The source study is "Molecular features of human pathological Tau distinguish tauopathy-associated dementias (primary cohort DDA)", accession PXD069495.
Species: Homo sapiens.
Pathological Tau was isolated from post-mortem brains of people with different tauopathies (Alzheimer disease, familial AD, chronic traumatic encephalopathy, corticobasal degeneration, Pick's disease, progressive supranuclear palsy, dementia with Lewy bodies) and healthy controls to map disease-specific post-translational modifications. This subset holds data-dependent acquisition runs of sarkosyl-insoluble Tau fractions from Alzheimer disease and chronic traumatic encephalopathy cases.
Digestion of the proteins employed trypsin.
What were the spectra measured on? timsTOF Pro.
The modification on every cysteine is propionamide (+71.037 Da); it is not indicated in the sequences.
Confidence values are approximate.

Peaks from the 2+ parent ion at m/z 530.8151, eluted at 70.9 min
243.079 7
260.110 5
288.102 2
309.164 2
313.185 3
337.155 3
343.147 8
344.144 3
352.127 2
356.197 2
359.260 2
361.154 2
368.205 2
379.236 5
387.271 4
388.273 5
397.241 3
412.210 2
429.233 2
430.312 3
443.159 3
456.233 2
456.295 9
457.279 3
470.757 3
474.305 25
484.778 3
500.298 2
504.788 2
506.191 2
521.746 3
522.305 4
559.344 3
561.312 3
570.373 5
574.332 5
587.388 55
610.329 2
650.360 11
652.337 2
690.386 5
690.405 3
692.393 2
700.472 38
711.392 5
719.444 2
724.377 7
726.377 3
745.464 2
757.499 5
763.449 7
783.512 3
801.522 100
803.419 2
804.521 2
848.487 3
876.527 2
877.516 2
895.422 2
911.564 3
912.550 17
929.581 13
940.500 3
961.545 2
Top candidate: MQTLLSLVR
Match confidence: 0.99
Other possibilities: none in contention
PTMs: none
Chemical formula: C46H85N13O13S
Mass error: +4.3 ppm
Backbone bonds with an ion: 6 of 8
Protein: Hypoxanthine-guanine phosphoribosyltransferase (HPRT1, P00492)
Protein's organism: Homo sapiens
Annotated peaks: y7 801.522 | y5 587.388 | y6 700.472 | y4 474.305 | y8-NH3 912.550 | y8 929.581 | y4-H2O 456.295 | b3-H2O 343.147 | b2-NH3 243.079 | b2 260.110 | y3 387.271 | parent-NH3 2+ 522.305 | y7-H2O 783.512 | y8-H2O 911.564 | y4-NH3 457.279 | b3 361.154 | b4-H2O 456.233